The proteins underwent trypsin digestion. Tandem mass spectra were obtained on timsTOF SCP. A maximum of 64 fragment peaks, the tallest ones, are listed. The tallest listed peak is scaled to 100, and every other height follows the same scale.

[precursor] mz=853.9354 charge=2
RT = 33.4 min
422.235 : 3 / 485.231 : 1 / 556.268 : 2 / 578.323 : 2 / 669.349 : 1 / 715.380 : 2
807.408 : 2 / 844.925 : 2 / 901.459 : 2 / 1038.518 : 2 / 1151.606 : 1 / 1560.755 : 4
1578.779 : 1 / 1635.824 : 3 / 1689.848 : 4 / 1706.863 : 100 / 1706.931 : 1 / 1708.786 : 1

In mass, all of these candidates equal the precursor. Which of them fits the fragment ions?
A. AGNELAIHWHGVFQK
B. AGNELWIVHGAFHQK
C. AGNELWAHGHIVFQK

Candidate A. Count the b and y ions that match: 11 for A, 3 for B and 4 for C.

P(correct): 99%
Fragment matches:
422.235  y3
485.231  b5
556.268  b6
578.323  y5
669.349  b7
715.380  y6
844.925  precursor-H2O++
901.459  y7
1038.518  y8
1151.606  y9
1560.755  b14
1635.824  y14
1706.863  precursor